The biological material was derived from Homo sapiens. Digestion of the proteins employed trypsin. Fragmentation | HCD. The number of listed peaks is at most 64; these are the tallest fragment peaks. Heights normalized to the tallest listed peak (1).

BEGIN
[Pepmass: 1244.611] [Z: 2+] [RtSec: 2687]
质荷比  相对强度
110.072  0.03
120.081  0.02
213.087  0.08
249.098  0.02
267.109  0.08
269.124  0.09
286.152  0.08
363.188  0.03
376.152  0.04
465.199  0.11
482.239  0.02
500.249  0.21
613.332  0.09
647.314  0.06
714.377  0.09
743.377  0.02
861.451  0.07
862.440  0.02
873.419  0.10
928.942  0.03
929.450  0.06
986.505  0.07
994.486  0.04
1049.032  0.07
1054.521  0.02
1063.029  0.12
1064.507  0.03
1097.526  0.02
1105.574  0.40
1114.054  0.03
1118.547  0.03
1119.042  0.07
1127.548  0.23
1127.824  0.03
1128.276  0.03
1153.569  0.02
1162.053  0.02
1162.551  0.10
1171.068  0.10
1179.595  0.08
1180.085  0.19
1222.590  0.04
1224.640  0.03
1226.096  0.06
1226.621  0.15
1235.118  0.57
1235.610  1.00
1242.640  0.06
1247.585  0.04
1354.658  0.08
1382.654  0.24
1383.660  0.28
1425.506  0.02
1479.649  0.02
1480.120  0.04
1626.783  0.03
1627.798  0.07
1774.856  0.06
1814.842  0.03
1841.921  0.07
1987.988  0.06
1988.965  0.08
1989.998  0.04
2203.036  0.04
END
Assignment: ERPTYPELMQHPFFTLHESK as its M+1 isotope [0.90]
PTMs: none | Calculated mass: 2486.2053 Da | Bond coverage: 14 of 19 | Organism: Homo sapiens | Observed mass: 2487.207 Da (M+1 peak)
Fragment annotation: 110.07 Imm-H, 120.08 Imm-F, 249.10 internal-HE-H2O, 267.11 internal-HE, 269.12 b2-NH3, 286.15 b2, 363.19 y3, 482.24 y4-H2O, 500.25 y4, 613.33 y5, 647.31 b5, 714.38 y6, 861.45 y7, 873.42 b7, 928.94 b15-H2O++, 929.45 b15-NH3++, 986.51 b8, 994.49 b16++, 1054.52 b17-NH3++, 1063.03 b17++, 1105.57 y9, 1118.55 b18-H2O++, 1119.04 b18-NH3++, 1127.55 b18++, 1162.05 b19-H2O++, 1162.55 b19-NH3++, 1171.07 b19++, 1179.60 y19++, 1224.64 y10-H2O, 1235.12 prec-H2O++, 1235.61 prec-NH3++, 1242.64 y10, 1354.66 a11, 1382.65 b11, 1383.66 b11 isotope, 1626.78 b13, 1627.80 b13 isotope, 1987.99 b16